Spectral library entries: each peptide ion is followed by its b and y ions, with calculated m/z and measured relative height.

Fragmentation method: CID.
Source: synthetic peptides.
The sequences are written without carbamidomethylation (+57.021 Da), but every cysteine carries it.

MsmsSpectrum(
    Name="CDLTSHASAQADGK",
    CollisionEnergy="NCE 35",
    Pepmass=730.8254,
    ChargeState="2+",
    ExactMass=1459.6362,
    mzs=np.array([276.065, 319.161, 338.667, 374.185, 389.149, 390.198, 442.715, 472.201, 486.231, 490.197, 518.257, 536.230, 571.748, 577.229, 589.294, 593.297, 629.262, 650.810, 657.773, 676.326, 714.288, 747.363, 785.325, 872.357, 884.422, 943.394, 971.454, 1071.452, 1072.502, 1142.490, 1185.586, 1257.516, 1314.538]),
    intensities=np.array([21, 18, 2, 3, 32, 27, 9, 12, 10, 13, 13, 9, 4, 5, 26, 100, 7, 6, 5, 88, 40, 81, 46, 18, 70, 21, 83, 33, 72, 22, 10, 92, 10]),
    ion=["b2", "y3", "y7++", "y8++", "b3", "y4", "y9++", "b9++", "y10++", "b4", "y5", "b10++", "b11++", "b5", "y6", "y12++", "b12++", "y13++", "b13++", "y7", "b6", "y8", "b7", "b8", "y9", "b9", "y10", "b10", "y11", "b11", "y12", "b12", "b13"]
)

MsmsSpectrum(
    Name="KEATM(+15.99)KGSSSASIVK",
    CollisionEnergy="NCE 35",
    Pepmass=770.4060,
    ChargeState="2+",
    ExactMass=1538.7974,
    mzs=np.array([246.181, 258.145, 359.265, 389.719, 425.210, 446.297, 547.761, 555.795, 577.265, 591.277, 604.366, 606.319, 641.837, 647.819, 691.398, 697.353, 705.360, 706.359, 762.381, 835.452, 963.547, 1023.478, 1181.547, 1211.630, 1282.667, 1294.631, 1393.699]),
    intensities=np.array([5, 6, 8, 2, 3, 5, 3, 3, 3, 8, 5, 3, 61, 24, 5, 100, 39, 79, 13, 73, 11, 5, 3, 8, 11, 19, 3]),
    ion=["y2", "b2", "y3", "y8++", "b8++", "y4", "b11++", "y11++", "b5", "b12++", "y6", "y12++", "y13++", "b13++", "y7", "b14++", "b6", "y14++", "b7", "y9", "y10", "b10", "b12", "y12", "y13", "b13", "b14"]
)

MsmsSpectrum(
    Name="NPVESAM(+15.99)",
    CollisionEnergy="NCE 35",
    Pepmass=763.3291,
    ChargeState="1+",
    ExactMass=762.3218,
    mzs=np.array([237.090, 311.171, 324.122, 440.214, 453.165, 527.246, 552.233, 598.283, 649.286]),
    intensities=np.array([4, 19, 11, 100, 46, 48, 30, 74, 54]),
    ion=["y2", "b3", "y3", "b4", "y4", "b5", "y5", "b6", "y6"]
)

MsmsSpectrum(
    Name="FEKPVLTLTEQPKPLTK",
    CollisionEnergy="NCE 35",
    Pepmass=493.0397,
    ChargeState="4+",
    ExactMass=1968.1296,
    mzs=np.array([277.118, 301.171, 342.226, 357.713, 385.564, 406.255, 408.237, 419.247, 456.941, 458.297, 464.779, 470.777, 515.303, 521.301, 522.315, 565.013, 577.843, 579.824, 586.392, 601.334, 608.349, 628.366, 683.445, 684.909, 714.419, 815.466]),
    intensities=np.array([9, 2, 4, 22, 10, 4, 16, 24, 11, 5, 10, 10, 2, 89, 13, 21, 63, 2, 1, 16, 4, 100, 5, 7, 17, 7]),
    ion=["b2", "b5++", "y6++", "b6++", "y10+++", "y7++", "b7++", "y11+++", "y12+++", "y4", "b8++", "y8++", "b9++", "y9++", "y14+++", "y15+++", "y10++", "b10++", "y5", "b5", "b16+++", "y11++", "y6", "y12++", "b6", "b7"]
)

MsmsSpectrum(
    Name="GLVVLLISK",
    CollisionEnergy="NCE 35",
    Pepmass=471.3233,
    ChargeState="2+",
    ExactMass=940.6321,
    mzs=np.array([147.113, 171.113, 234.145, 270.181, 287.202, 336.736, 347.229, 369.250, 386.271, 442.813, 460.313, 482.334, 573.397, 595.418, 672.465, 708.502, 771.534, 795.534, 884.618]),
    intensities=np.array([3, 11, 43, 24, 3, 3, 100, 24, 31, 59, 49, 27, 32, 97, 48, 55, 46, 7, 1]),
    ion=["y1", "b2", "y2", "b3", "y5++", "y6++", "y3", "b4", "y7++", "y8++", "y4", "b5", "y5", "b6", "y6", "b7", "y7", "b8", "y8"]
)

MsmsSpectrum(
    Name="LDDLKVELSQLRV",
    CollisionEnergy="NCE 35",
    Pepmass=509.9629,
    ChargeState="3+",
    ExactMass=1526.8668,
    mzs=np.array([229.118, 258.169, 274.187, 293.166, 301.685, 342.700, 344.145, 358.227, 387.271, 407.221, 422.748, 457.229, 463.763, 472.282, 515.330, 536.330, 571.309, 585.324, 592.872, 602.362, 627.851, 650.385, 684.393, 705.901, 707.899, 715.446, 813.435, 844.489, 926.519, 943.557, 1013.551]),
    intensities=np.array([23, 2, 5, 4, 8, 2, 8, 6, 25, 6, 3, 5, 12, 4, 12, 15, 7, 5, 24, 30, 2, 100, 3, 17, 82, 8, 11, 1, 7, 1, 1]),
    ion=["b2", "y4++", "y2", "b5++", "y5++", "b6++", "b3", "y6++", "y3", "b7++", "y7++", "b4", "b8++", "y8++", "y4", "y9++", "b10++", "b5", "y10++", "y5", "b11++", "y11++", "b6", "b12++", "y12++", "y6", "b7", "y7", "b8", "y8", "b9"]
)

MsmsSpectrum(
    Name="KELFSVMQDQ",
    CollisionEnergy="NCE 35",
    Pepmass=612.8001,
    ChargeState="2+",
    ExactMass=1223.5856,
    mzs=np.array([258.145, 262.103, 371.229, 390.162, 482.252, 518.297, 521.202, 539.766, 605.329, 620.271, 704.398, 707.303, 835.438, 854.371, 963.497, 967.455, 1078.524]),
    intensities=np.array([6, 25, 18, 24, 3, 54, 93, 25, 20, 6, 100, 41, 41, 22, 40, 5, 34]),
    ion=["b2", "y2", "b3", "y3", "b8++", "b4", "y4", "b9++", "b5", "y5", "b6", "y6", "b7", "y7", "b8", "y8", "b9"]
)

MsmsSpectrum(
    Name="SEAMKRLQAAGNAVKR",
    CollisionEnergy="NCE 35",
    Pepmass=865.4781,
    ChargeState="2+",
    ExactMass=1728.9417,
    mzs=np.array([288.119, 473.319, 587.362, 592.355, 629.322, 644.384, 656.402, 664.841, 703.356, 714.375, 715.421, 721.922, 757.441, 778.422, 786.458, 816.440, 821.962, 914.517, 944.498, 1015.535, 1027.601, 1086.572, 1143.594, 1257.637, 1328.674, 1427.742, 1555.837]),
    intensities=np.array([3, 2, 1, 4, 1, 5, 5, 2, 16, 2, 7, 2, 100, 6, 11, 5, 1, 9, 4, 3, 27, 3, 2, 3, 3, 6, 42]),
    ion=["b3", "y4", "y5", "y11++", "b12++", "y6", "y12++", "b13++", "b6", "b14++", "y7", "y13++", "y14++", "b15++", "y8", "b7", "y15++", "y9", "b8", "b9", "y10", "b10", "b11", "b12", "b13", "b14", "b15"]
)

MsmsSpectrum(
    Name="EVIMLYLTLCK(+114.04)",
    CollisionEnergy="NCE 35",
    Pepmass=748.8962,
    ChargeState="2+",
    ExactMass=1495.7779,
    mzs=np.array([229.118, 261.156, 342.202, 374.705, 421.186, 456.236, 473.243, 512.778, 534.270, 586.327, 634.841, 635.318, 684.375, 748.402, 862.474, 911.466, 963.522, 1024.550, 1076.606, 1155.590, 1236.637, 1268.674, 1367.743]),
    intensities=np.array([4, 25, 9, 5, 47, 6, 12, 5, 69, 25, 15, 100, 9, 4, 29, 55, 37, 23, 11, 21, 15, 10, 3]),
    ion=["b2", "y1", "b3", "y5++", "y2", "y6++", "b4", "y7++", "y3", "b5", "y9++", "y4", "y10++", "y5", "b7", "y6", "b8", "y7", "b9", "y8", "b10", "y9", "y10"]
)

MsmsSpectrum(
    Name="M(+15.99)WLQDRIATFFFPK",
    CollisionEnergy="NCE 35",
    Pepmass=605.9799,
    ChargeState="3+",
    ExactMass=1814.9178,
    mzs=np.array([244.166, 334.122, 343.189, 391.234, 393.713, 423.700, 447.206, 480.242, 485.773, 515.761, 538.302, 563.824, 566.284, 575.265, 621.338, 639.819, 685.371, 690.292, 713.353, 741.909, 786.419, 835.413, 846.393, 857.456, 970.540]),
    intensities=np.array([4, 11, 1, 3, 1, 8, 12, 9, 1, 14, 5, 20, 5, 4, 12, 3, 55, 3, 3, 100, 23, 22, 1, 14, 4]),
    ion=["y2", "b2", "y5++", "y3", "y6++", "b6++", "b3", "b7++", "y8++", "b8++", "y4", "y9++", "b9++", "b4", "y10++", "b10++", "y5", "b5", "b11++", "y12++", "y6", "b13++", "b6", "y7", "y8"]
)

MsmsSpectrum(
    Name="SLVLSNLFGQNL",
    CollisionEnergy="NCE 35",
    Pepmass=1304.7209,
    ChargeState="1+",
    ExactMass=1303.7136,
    mzs=np.array([431.225, 578.293, 614.351, 691.377, 727.435, 805.420, 874.503, 892.452, 931.525, 1005.536, 1059.583, 1104.605, 1173.626, 1217.689]),
    intensities=np.array([1, 7, 3, 7, 16, 6, 24, 11, 7, 12, 35, 7, 100, 1]),
    ion=["y4", "y5", "b6", "y6", "b7", "y7", "b8", "y8", "b9", "y9", "b10", "y10", "b11", "y11"]
)

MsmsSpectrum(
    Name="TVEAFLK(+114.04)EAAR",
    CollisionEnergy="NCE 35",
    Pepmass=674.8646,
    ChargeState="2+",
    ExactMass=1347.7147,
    mzs=np.array([201.123, 246.156, 317.193, 330.166, 344.690, 401.203, 446.236, 474.767, 510.285, 516.772, 548.271, 552.290, 574.807, 587.809, 624.341, 661.356, 688.374, 801.458, 903.493, 948.526, 1019.563, 1032.536, 1103.573, 1148.606, 1174.610]),
    intensities=np.array([12, 30, 23, 15, 1, 24, 73, 10, 9, 1, 13, 7, 79, 3, 9, 20, 100, 84, 36, 66, 44, 16, 36, 39, 29]),
    ion=["b2", "y2", "y3", "b3", "y5++", "b4", "y4", "y7++", "y8++", "b8++", "b5", "b9++", "y9++", "b10++", "y10++", "b6", "y5", "y6", "b7", "y7", "y8", "b8", "b9", "y9", "b10"]
)

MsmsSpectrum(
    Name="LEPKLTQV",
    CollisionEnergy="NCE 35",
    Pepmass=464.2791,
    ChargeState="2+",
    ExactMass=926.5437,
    mzs=np.array([243.134, 246.145, 343.216, 347.193, 405.740, 407.737, 682.413, 685.424, 810.472]),
    intensities=np.array([51, 1, 22, 1, 10, 2, 19, 100, 4]),
    ion=["b2", "y2", "y6++", "y3", "b7++", "y7++", "b6", "y6", "b7"]
)

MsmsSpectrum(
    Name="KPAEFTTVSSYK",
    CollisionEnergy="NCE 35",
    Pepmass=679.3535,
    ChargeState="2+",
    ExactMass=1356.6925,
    mzs=np.array([226.155, 310.176, 397.208, 426.235, 484.240, 573.303, 583.309, 606.301, 615.306, 684.356, 775.398, 785.404, 874.467, 932.472, 961.499, 1048.531, 1061.515, 1132.552, 1211.594, 1229.605]),
    intensities=np.array([8, 10, 10, 5, 26, 8, 10, 10, 100, 8, 5, 28, 15, 46, 8, 13, 64, 56, 21, 85]),
    ion=["b2", "y2", "y3", "b4", "y4", "b5", "y5", "b11++", "y11++", "y6", "b7", "y7", "b8", "y8", "b9", "b10", "y9", "y10", "b11", "y11"]
)